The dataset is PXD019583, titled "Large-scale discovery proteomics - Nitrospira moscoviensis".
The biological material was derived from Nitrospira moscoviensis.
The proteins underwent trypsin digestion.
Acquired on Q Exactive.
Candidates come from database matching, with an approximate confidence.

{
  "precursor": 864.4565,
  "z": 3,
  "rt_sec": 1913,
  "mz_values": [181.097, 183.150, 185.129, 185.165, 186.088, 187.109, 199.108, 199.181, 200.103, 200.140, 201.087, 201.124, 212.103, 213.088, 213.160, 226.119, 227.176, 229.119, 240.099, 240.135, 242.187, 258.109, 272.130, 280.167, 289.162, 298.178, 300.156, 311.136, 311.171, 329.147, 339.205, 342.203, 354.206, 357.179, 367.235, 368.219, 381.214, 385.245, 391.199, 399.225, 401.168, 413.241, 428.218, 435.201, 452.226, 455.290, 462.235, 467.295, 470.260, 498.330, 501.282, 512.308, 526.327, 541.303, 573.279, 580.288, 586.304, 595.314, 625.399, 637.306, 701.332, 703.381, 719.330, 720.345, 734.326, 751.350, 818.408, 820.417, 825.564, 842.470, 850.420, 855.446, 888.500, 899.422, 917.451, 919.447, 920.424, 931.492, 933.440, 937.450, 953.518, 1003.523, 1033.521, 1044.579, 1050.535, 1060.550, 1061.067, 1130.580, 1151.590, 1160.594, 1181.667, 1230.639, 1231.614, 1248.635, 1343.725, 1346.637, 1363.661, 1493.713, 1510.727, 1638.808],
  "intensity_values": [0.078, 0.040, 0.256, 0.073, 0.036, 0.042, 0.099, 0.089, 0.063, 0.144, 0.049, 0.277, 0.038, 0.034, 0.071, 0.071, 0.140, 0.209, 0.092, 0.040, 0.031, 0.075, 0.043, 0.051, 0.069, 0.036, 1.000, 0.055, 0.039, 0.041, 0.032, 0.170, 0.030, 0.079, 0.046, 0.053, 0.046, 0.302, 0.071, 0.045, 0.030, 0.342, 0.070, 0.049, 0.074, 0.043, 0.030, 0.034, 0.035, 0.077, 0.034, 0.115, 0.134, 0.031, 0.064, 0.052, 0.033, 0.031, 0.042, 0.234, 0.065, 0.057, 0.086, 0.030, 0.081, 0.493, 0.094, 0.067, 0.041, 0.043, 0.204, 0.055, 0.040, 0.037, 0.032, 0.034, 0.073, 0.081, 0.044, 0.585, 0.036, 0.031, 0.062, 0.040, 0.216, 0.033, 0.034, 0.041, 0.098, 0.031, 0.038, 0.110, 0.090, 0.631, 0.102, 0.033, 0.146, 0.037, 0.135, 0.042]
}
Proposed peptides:
1. LADILVEQAKFDPTLSVNGQYNR (confidence 99%)
Theoretical neutral mass: 2590.3391 Da
Mass error: +3.3 ppm
Share of listed intensity explained: 78%
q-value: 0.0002
Protein: Putative Outer membrane efflux protein (NITMOv2_3577, A0A0K2GGL0)
Species: Nitrospira moscoviensis
Residues whose order the peaks leave open: L1-A2, E7-K10, N22-R23
Fragment assignments: 289.162 (y2), 452.226 (y3), 580.288 (y4), 637.306 (y5), 751.350 (y6), 850.420 (y7), 937.450 (y8), 1050.535 (y9), 1151.590 (y10), 1248.635 (y11), 1363.661 (y12), 1510.727 (y13), 1033.521 (y18++), 185.129 (b2), 300.156 (b3), 413.241 (b4), 526.327 (b5), 625.399 (b6), 1343.725 (b12), 435.201 (y3-NH3), 734.326 (y6-NH3), 920.424 (y8-NH3), 1231.614 (y11-NH3), 1346.637 (y12-NH3), 1493.713 (y13-NH3), 385.245 (a4), 498.330 (a5), 181.097 (int PT-H2O), 185.165 (int LV-CO), 186.088 (int GQ), 187.109 (int SV), 199.108 (int PT), 199.181 (int IL-CO), 200.103 (int QA), 200.140 (int AK), 201.124 (int LS), 213.088 (int DP), 213.160 (int LV), 227.176 (int IL), 229.119 (int DI), 240.099 (int EQ-H2O), 258.109 (int EQ), 311.136 (int EQA-H2O), 329.147 (int EQA), 342.203 (int DIL), 357.179 (int VEQ), 391.199 (int KFD), 399.225 (int PTLS), 428.218 (int VEQA), 455.290 (int ILVE), 462.235 (int AKFD), 470.260 (int LVEQ)